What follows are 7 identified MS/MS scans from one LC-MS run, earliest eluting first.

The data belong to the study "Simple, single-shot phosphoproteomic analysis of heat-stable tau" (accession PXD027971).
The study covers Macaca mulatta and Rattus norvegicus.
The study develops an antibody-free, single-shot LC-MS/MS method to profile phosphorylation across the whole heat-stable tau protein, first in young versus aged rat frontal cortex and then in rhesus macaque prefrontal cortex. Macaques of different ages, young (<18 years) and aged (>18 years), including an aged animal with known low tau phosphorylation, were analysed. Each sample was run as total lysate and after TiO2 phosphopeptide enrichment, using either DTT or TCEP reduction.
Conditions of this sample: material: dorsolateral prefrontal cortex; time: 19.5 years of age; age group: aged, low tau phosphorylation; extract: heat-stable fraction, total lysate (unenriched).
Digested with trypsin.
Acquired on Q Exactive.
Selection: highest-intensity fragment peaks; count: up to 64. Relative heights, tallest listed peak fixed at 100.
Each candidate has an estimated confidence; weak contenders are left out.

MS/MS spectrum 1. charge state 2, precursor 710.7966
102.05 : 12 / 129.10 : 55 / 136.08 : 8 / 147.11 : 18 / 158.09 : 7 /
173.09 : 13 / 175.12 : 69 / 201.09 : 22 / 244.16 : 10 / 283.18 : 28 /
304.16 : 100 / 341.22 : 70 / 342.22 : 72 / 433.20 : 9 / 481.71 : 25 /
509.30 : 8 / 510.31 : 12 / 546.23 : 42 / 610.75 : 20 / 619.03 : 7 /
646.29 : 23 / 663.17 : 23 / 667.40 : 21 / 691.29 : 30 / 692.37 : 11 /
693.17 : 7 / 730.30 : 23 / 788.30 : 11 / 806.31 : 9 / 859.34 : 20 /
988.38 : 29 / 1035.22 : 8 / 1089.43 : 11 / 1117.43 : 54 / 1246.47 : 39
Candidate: AEEERDEEEER
How sure: 99%
Molecular formula: C54H85N17O28 | Precursor error: +2.6 ppm | Bond coverage: 9 of 10
Annotation: {"imm. E": 102.05, "y1-NH3": 158.09, "a2": 173.09, "y1": 175.12, "b2": 201.09, "y2": 304.16, "y3": 433.20, "y7++": 481.71, "y8++": 546.23, "y9++": 610.75, "y5": 691.29, "b6": 730.30, "y6-H2O": 788.30, "y6": 806.31, "b7": 859.34, "b8": 988.38, "a9": 1089.43, "b9": 1117.43, "b10": 1246.47}

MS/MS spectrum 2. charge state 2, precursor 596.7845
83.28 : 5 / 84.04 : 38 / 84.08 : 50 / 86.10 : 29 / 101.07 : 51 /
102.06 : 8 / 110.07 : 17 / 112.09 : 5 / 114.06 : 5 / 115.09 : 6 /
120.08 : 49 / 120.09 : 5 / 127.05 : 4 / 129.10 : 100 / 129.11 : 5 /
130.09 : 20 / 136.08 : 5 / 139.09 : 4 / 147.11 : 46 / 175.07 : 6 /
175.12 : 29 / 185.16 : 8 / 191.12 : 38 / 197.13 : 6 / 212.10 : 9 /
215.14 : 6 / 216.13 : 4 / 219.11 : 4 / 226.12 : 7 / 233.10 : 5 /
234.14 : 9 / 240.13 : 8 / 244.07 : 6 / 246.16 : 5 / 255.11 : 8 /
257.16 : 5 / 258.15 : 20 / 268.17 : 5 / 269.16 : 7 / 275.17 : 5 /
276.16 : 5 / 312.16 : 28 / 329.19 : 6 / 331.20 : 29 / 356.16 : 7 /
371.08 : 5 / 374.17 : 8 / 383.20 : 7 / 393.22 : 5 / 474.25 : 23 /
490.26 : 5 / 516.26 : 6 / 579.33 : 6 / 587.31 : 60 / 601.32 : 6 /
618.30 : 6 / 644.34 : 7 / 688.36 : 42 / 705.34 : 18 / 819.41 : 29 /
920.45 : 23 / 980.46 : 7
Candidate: GSQTMTPSGAQK
How sure: 99%
Molecular formula: C47H81N15O19S | Precursor error: -0.8 ppm | Bond coverage: 7 of 11
Annotation: {"imm. Q-NH3": 84.04, "imm. K-NH3": 84.08, "imm. Q": 101.07, "b2-H2O": 127.05, "y1-H2O": 129.10, "y1-NH3": 130.09, "y1": 147.11, "b3-H2O": 255.11, "y2-H2O": 257.16, "y2-NH3": 258.15, "y2": 275.17, "b4-H2O": 356.16, "b4": 374.17, "y5": 490.26, "y6": 587.31, "y7": 688.36, "y8": 819.41, "y9": 920.45}

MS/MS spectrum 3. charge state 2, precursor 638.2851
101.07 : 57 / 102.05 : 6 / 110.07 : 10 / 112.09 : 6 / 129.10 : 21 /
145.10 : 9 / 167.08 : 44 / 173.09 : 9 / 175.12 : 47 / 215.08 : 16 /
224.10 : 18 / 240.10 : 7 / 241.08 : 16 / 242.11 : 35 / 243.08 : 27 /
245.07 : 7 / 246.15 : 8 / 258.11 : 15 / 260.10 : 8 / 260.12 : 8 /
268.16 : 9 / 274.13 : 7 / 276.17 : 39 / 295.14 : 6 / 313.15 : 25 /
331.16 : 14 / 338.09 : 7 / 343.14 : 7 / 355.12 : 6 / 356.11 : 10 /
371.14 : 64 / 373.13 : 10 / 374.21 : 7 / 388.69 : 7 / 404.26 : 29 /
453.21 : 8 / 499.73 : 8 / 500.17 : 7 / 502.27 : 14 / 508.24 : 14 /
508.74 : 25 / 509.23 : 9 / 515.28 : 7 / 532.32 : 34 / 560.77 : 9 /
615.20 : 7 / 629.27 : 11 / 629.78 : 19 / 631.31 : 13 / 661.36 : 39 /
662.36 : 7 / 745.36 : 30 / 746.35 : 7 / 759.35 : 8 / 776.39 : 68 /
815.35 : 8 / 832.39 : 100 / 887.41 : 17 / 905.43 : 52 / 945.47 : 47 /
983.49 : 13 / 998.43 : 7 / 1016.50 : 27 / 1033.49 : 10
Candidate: [Gln->pyro-Glu]-QMQEDEQKTR
How sure: 99%
Molecular formula: C50H82N16O21S | Precursor error: -0.4 ppm | Bond coverage: 8 of 9
Annotation: {"imm. Q": 101.07, "imm. E": 102.05, "imm. R-NH3": 112.09, "y1": 175.12, "a2": 215.08, "int. QE-H2O": 240.10, "b2": 243.08, "int. ED": 245.07, "int. QE": 258.11, "y2": 276.17, "a3": 343.14, "int. QED-H2O": 355.12, "b3": 371.14, "int. QED": 373.13, "y6++": 388.69, "y3": 404.26, "y7++": 453.21, "b4": 500.17, "y8-H2O++": 508.24, "y8-NH3++": 508.74, "y4": 532.32, "b5": 615.20, "prec-NH3++": 629.78, "y5": 661.36, "y6-NH3": 759.35, "y6": 776.39, "y7-H2O": 887.41, "y7": 905.43, "y8": 1033.49}
Likely also present: ASTALSNEQQAR (2+, m/z 638.32): y2 246.15, b3 260.12, b4 331.16, y4 502.27, y5 631.31, y6 745.36, y7 832.39, y8 945.47

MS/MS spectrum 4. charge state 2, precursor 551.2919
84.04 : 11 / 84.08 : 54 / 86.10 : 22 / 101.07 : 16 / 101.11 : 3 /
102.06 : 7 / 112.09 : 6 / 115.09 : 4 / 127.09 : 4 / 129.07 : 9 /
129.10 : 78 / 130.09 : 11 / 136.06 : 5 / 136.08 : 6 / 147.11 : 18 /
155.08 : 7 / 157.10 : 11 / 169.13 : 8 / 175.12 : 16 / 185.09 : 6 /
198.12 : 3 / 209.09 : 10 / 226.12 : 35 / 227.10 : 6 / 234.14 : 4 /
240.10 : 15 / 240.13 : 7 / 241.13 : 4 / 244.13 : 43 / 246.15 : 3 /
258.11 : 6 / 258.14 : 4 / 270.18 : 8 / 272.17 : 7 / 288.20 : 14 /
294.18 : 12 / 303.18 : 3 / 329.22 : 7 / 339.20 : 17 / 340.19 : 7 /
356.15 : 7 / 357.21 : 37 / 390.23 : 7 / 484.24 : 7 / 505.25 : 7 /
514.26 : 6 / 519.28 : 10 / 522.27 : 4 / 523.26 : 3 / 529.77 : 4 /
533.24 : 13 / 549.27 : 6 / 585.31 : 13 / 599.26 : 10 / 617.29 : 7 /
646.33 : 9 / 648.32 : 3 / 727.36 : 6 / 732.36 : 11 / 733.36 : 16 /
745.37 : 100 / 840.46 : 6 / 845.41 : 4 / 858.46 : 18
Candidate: DKIPEEKDK
How sure: 99%
Molecular formula: C47H80N12O18 | Precursor error: -1.9 ppm | Bond coverage: 6 of 8
Annotation: {"imm. E-H2O": 84.04, "imm. K-NH3": 84.08, "imm. L/I": 86.10, "imm. K": 101.11, "imm. E": 102.06, "y1-H2O": 129.10, "y1-NH3": 130.09, "y1": 147.11, "b2-H2O": 226.12, "b2-NH3": 227.10, "int. EK-H2O": 240.13, "b2": 244.13, "int. EK": 258.14, "a3": 329.22, "b3-H2O": 339.20, "b3-NH3": 340.19, "int. PEE": 356.15, "b3": 357.21, "y3": 390.23, "y4": 519.28, "int. PEEKD": 599.26, "y5": 648.32, "y6-H2O": 727.36, "y6": 745.37, "y7": 858.46}

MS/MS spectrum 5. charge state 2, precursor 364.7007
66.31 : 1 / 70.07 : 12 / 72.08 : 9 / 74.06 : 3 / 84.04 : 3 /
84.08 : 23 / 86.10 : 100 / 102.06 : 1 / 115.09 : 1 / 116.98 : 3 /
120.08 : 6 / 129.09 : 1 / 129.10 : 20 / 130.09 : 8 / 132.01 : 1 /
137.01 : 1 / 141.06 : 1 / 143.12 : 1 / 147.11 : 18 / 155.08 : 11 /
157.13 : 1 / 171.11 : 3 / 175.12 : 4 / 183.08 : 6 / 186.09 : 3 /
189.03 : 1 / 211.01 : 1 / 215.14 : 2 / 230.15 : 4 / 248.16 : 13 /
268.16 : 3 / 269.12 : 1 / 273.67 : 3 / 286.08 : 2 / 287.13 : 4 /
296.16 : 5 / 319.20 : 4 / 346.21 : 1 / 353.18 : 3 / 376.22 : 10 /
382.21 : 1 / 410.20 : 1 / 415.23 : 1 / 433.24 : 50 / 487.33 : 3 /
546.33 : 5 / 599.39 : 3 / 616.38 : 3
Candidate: [Gln->pyro-Glu]-QALGGATK
How sure: 99%
Molecular formula: C31H53N9O11 | Precursor error: +0.5 ppm | Bond coverage: 6 of 7
Annotation: {"imm. T": 74.06, "a1": 84.04, "imm. K-NH3": 84.08, "imm. L/I": 86.10, "y1-H2O": 129.10, "y1-NH3": 130.09, "int. LG-CO": 143.12, "y1": 147.11, "a2": 155.08, "int. LG": 171.11, "b2": 183.08, "int. GGA": 186.09, "y2-H2O": 230.15, "y2": 248.16, "a3": 268.16, "y6++": 273.67, "int. GGAT": 287.13, "b3": 296.16, "y3": 319.20, "b4": 353.18, "y4": 376.22, "a5": 382.21, "b5": 410.20, "y5-H2O": 415.23, "y5": 433.24, "y6": 546.33}

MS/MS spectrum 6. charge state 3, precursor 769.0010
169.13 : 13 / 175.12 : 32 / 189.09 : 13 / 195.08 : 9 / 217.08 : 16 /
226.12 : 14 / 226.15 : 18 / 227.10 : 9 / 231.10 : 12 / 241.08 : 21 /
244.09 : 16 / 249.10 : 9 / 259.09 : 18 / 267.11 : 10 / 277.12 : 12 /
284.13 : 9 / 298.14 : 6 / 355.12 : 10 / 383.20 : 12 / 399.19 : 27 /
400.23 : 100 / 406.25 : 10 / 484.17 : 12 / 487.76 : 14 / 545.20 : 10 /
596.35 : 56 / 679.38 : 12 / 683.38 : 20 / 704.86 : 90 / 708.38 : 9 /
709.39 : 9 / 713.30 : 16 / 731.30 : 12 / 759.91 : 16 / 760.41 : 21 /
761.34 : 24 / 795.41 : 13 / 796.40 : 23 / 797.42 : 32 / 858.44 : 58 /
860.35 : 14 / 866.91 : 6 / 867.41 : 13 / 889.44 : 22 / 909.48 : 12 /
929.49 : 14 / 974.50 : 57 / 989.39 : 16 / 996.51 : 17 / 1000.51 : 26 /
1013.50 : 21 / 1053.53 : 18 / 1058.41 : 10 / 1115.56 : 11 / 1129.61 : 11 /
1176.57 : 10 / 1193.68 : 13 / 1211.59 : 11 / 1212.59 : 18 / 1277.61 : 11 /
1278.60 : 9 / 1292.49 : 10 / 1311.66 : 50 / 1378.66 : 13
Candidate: EHYDSVEESSESENSPVPQR
How sure: 99%
Molecular formula: C94H141N27O41 | Precursor error: +1.4 ppm | Bond coverage: 11 of 19
Annotation: {"y1": 175.12, "b2-H2O": 249.10, "b2": 267.11, "y3-NH3": 383.20, "y3": 400.23, "b4": 545.20, "y5": 596.35, "y6": 683.38, "b6-H2O": 713.30, "b6": 731.30, "y7": 797.42, "b7": 860.35, "b8": 989.39, "y9": 1013.50, "b9-H2O": 1058.41, "b11": 1292.49}
Likely also present: KPPVDAAPGGGSGALSR (2+, m/z 768.91): b2 226.15, b7 679.38, y10 858.44, y12 1000.51, y15 1311.66

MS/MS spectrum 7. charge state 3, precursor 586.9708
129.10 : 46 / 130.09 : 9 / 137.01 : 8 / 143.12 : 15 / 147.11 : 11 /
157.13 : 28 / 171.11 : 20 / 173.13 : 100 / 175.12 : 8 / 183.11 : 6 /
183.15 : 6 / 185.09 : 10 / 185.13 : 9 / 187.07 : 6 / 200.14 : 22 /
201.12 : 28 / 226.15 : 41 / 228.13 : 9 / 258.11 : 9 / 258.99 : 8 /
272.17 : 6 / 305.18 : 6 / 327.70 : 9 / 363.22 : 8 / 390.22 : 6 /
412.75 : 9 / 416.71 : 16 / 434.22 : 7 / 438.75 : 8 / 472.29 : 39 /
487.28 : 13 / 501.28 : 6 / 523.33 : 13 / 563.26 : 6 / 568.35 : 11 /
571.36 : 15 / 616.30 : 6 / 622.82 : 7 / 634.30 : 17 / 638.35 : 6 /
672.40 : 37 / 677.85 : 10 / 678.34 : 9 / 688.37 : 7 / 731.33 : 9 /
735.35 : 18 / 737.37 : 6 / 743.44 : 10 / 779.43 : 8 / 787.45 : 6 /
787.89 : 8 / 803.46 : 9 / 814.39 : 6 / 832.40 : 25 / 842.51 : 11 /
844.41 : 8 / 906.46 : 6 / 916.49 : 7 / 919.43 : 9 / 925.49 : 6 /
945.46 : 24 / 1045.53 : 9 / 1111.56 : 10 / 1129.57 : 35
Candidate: AITTQAQEEVQKQER
How sure: 90%
Molecular formula: C72H123N23O28 | Precursor error: -0.1 ppm | Bond coverage: 8 of 14
Annotation: {"a2": 157.13, "y1": 175.12, "b2": 185.13, "y10++": 622.82, "y11-NH3++": 678.34, "y5": 688.37, "y12++": 737.37, "y6": 787.45, "y13++": 787.89, "y7": 916.49, "y8": 1045.53}
Likely also present: SLSDPKPLSPTAEESAK (3+, m/z 586.30): y1 147.11, b2 201.12, y3 305.18, y4 434.22, y5 563.26, y6 634.30, y7 735.35, y8 832.40, y9 919.43, y11 1129.57